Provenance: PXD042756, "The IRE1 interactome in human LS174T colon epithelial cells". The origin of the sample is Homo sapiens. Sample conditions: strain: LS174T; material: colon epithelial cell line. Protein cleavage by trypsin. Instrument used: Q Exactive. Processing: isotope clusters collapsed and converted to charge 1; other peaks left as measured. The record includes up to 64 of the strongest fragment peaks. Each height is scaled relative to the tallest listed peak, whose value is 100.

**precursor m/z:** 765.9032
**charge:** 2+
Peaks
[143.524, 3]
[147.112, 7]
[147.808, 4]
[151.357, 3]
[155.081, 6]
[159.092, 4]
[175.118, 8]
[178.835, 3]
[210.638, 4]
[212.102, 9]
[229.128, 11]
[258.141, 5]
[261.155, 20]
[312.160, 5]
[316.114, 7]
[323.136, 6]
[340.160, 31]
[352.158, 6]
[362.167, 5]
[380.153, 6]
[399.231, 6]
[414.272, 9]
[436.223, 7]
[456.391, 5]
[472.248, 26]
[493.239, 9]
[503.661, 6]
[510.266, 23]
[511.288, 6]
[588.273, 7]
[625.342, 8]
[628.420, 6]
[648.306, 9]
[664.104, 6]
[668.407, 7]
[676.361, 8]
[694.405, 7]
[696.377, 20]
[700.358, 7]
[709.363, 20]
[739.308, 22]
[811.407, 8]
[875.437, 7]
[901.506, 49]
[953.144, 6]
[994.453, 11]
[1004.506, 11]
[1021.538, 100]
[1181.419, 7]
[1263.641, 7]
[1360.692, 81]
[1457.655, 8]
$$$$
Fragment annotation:
m/z 147.112: y1+ +K
m/z 261.155: y2+ +N
m/z 625.342: y5+ +NHL
m/z 696.377: y6+ +A
m/z 811.407: y7+ +D
m/z 1021.538: y9+ +PI
m/z 1263.641: y12+ +GGQ
m/z 1360.692: y13+ +P
m/z 709.363: y14++ +G
m/z 510.266: b6+
m/z 1004.506: y9-NH3+
m/z 700.358: y14-H2O++
m/z 493.239: b6-NH3+
m/z 155.081: int(GP)
m/z 212.102: int(GPG)
m/z 340.160: int(PGGQ)
m/z 648.306: int(PIDANH)
Proposed peptides:
  LGPGGQPIDANHLNK - near certain, 99%
Modifications: none
Intensity explained: 56%
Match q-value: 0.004
Precursor neutral mass: 1529.792 Da
Cleavage: one end was not made by the enzyme
Stretches of unproven order: G4-Q6, P7-I8, N11-L13